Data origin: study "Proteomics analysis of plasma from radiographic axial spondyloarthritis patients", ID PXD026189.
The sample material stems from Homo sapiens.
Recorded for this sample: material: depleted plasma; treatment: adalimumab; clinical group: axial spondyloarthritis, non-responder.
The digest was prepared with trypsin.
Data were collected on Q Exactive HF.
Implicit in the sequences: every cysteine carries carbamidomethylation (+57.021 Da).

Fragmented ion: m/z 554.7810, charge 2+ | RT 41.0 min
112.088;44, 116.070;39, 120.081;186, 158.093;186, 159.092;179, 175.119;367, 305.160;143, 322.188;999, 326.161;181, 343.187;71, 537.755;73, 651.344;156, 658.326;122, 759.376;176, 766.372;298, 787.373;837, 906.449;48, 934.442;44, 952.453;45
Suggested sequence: WRDSLEFR
Conf.: secure
Precursor mass error: +1.2 ppm
Share of listed intensity explained: 96%
Bonds covered: 5 of 7
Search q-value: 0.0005
Taxon: Homo sapiens
Precursor neutral mass: 1107.547 Da
Residues the ladder does not order: W1-R2, S4-L5
Assignments: imm R-NH3 at 112.09, imm F at 120.08, y(1)-NH3 at 158.09, imm W at 159.09, y(1) at 175.12, y(2)-NH3 at 305.16, y(2) at 322.19, b(2)-NH3 at 326.16, b(2) at 343.19, y(5) at 651.34, b(5) at 658.33, a(6) at 759.38, y(6) at 766.37, b(6) at 787.37, a(7) at 906.45, b(7) at 934.44